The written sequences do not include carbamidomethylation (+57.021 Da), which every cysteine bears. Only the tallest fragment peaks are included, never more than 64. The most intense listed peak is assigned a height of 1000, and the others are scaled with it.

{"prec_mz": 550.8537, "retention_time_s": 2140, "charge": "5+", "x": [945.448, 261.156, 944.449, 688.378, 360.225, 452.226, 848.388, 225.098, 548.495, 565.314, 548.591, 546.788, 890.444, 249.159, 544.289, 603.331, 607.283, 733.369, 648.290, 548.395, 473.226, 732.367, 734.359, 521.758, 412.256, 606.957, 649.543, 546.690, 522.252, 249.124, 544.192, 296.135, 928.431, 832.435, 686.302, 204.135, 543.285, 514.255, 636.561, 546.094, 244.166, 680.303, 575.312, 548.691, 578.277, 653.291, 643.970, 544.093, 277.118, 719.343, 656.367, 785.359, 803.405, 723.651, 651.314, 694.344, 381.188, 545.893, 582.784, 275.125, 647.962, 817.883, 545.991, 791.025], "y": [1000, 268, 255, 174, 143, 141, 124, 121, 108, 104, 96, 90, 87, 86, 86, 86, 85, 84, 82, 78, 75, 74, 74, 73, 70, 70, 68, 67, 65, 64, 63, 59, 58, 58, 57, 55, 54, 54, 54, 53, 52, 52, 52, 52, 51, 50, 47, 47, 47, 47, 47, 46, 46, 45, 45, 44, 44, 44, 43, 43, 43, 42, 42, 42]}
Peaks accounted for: 204.14 -> y2; 261.16 -> y3; 296.14 -> int. SHA; 360.23 -> y4; 381.19 -> b3; 452.23 -> b4; 514.26 -> y10 2+; 565.31 -> b5; 582.78 -> y11 2+; 603.33 -> y6; 647.96 -> y18 3+; 651.31 -> y12 2+; 686.30 -> y19 3+; 694.34 -> b6; 732.37 -> y7; 803.41 -> y8; 848.39 -> b8-H2O; 890.44 -> y9
Peptide call: (carb)-LSHALEDGGDHHHHHHSAEGWVGGK
Confidence: 0.99
Modifications: carbamylation on the N-terminus
Elemental formula: C117H164N42O37
Monoisotopic mass: 2749.2243 Da
Error: +2.9 ppm
Share of listed intensity explained: 27%
Protein: Ankyrin repeat domain-containing protein SOWAHC (SOWAHC, Q53LP3)
Neutral mass: 2749.232 Da
Order not shown by the fragments: L1-H3, G8-H13, G20-W21, G24-K25

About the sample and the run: Source species: Homo sapiens. Sample details: strain: U2OS; treatment: hydroxyurea; time: 2 h; extract: His10-SUMO-2 conjugate purification (denaturing). Digestion: trypsin. Fragmentation by HCD.